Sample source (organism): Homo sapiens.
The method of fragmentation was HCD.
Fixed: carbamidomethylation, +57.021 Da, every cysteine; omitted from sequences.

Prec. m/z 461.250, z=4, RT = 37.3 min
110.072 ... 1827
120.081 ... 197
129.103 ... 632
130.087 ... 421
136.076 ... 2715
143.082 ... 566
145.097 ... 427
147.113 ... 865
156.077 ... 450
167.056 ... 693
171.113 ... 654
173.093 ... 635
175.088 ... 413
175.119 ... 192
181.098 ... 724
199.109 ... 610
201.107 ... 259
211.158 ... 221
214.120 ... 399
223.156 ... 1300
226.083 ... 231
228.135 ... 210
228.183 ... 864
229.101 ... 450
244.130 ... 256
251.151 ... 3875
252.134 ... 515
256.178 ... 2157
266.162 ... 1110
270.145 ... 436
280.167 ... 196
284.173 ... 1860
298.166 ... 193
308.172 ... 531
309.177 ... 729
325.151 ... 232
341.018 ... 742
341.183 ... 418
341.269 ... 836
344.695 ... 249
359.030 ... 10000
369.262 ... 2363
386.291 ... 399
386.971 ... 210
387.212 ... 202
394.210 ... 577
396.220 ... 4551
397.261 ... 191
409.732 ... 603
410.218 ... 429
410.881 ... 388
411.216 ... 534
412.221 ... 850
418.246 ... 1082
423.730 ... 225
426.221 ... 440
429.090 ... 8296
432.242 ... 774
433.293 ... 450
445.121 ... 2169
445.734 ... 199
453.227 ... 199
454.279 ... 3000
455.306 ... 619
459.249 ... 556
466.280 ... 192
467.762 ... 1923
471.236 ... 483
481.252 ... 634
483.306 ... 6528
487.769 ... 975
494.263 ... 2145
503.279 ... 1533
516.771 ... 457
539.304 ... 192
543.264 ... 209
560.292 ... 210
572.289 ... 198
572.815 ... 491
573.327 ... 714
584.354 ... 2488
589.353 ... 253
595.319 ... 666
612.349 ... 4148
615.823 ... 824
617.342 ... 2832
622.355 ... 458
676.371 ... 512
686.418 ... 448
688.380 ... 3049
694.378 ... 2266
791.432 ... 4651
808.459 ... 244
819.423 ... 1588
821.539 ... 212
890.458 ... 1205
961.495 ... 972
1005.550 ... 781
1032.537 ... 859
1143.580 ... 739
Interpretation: RVINEPTAAAMAYGLHK
Match probability: 99%
Lower-ranked matches: nothing close
Molecular formula: C81H132N24O23S
Calculated mass: 1840.9618 Da
Species: Homo sapiens
Measured neutral mass: 1840.971 Da
Order taken from the database: R1-V2, P6-T7
Ion assignments: 147.113 -> y(1); 284.173 -> y(2); 397.261 -> y(3); 454.279 -> y(4); 617.342 -> y(5); 309.177 -> y(5)²⁺; 688.380 -> y(6); 344.695 -> y(6)²⁺; 819.423 -> y(7); 410.218 -> y(7)²⁺; 890.458 -> y(8); 445.734 -> y(8)²⁺; 961.495 -> y(9); 481.252 -> y(9)²⁺; 1032.537 -> y(10); 516.771 -> y(10)²⁺; 615.823 -> y(12)²⁺; 410.881 -> y(12)³⁺; 256.178 -> b(2); 369.262 -> b(3); 483.306 -> b(4); 612.349 -> b(5); 129.103 -> y(1)-H2O; 130.087 -> y(1)-NH3; 266.162 -> y(2)-H2O; 466.280 -> b(4)-NH3; 595.319 -> b(5)-NH3; 298.166 -> b(5)-NH3²⁺; 432.242 -> b(8)-H2O²⁺; 467.762 -> b(9)-H2O²⁺; 1005.550 -> b(10)-H2O; 503.279 -> b(10)-H2O²⁺; 228.183 -> a(2); 341.269 -> a(3); 584.354 -> a(5); 143.082 -> AA internal; 145.097 -> TA-CO internal; 171.113 -> GL internal; 173.093 -> TA internal; 181.098 -> PT-H2O internal; 199.109 -> PT internal; 214.120 -> AAA internal; 223.156 -> LH-CO internal; 228.135 -> IN internal; 244.130 -> TAA internal; 251.151 -> LH internal; 252.134 -> PTA-H2O internal; 270.145 -> PTA internal; 308.172 -> GLH internal; 341.183 -> PTAA internal; 412.221 -> PTAAA internal; 471.236 -> YGLH internal; 543.264 -> PTAAAM internal; 110.072 -> imm(H); 136.076 -> imm(Y); 411.216 -> y(12)³⁺+i